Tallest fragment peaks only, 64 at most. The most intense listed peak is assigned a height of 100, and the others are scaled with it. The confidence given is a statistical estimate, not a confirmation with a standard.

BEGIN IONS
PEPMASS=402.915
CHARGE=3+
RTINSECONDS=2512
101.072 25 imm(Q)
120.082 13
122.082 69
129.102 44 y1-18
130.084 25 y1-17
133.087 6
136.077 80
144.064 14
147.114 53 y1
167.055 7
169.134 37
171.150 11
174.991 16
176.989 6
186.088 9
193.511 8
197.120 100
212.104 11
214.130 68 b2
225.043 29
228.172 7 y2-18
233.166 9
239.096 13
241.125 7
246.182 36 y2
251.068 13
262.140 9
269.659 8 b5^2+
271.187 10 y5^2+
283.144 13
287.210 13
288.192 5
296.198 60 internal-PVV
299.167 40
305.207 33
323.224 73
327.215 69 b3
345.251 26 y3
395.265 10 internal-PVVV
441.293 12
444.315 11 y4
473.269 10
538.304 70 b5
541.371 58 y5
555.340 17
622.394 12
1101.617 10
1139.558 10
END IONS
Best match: GRLPNQPVVVK
Confidence: very high
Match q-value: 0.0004

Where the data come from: The origin of the sample is Paramecium tetraurelia. Conditions of this sample: material: whole-cell extract; time: beginning of sexual cycle (meiosis); medium: WGP medium, then starved; extract: anti-FLAG immunoprecipitate. Proteolytic enzyme: trypsin. The instrument was Q Exactive.